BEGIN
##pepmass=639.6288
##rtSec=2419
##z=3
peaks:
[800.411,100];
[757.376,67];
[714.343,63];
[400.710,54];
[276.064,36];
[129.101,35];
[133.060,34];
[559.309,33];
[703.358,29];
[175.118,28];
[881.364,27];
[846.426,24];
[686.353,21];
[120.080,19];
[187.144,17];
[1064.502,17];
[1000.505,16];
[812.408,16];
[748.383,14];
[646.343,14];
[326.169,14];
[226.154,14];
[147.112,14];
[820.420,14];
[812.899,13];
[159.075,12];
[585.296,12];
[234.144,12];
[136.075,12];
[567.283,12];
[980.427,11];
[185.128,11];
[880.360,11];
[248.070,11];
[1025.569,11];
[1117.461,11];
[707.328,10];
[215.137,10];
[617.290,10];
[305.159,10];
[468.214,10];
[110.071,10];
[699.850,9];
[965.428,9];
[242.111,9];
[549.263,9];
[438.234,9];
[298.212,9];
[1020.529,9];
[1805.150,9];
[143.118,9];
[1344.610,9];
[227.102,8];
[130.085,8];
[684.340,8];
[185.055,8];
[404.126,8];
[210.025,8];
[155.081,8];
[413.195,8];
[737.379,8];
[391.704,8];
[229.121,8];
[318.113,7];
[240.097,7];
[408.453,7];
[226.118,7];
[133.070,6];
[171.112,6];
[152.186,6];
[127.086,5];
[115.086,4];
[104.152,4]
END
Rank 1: DC(cam)QPPKDFEPGSPEVSK - 99%
Chemical formula: C82H125N21O30S
Share of listed intensity explained: 56%
Cleavages seen: 8 of 16
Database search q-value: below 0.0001
Order taken from the database: D1-C2, P4-E9, P13-V15
Explained peaks: 120.080 [immonium F], 127.086 [int PG-CO], 129.101 [y1-H2O], 130.085 [y1-NH3], 147.112 [y1], 155.081 [int PG], 226.118 [int QP], 226.154 [int PK], 227.102 [int EP], 234.144 [y2], 242.111 [int PGS], 248.070 [a2], 276.064 [b2], 326.169 [int PEV], 391.704 [y8-H2O(2+)], 400.710 [y8(2+)], 404.126 [b3], 438.234 [int PPKD], 559.309 [y5], 617.290 [int PKDFE], 646.343 [y6], 699.850 [y13-H2O(2+)], 703.358 [y7], 714.343 [int PPKDFE], 757.376 [y14(2+)], 800.411 [y8], 812.408 [y15-H2O(2+)], 812.899 [y15-NH3(2+)], 1117.461 [b9]

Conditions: The biological source of the sample is Toxoplasma gondii ME49. Experimental condition: strain: ME49; extract: in-gel tryptic digest. Digestion enzyme: trypsin. MS used: Orbitrap Eclipse.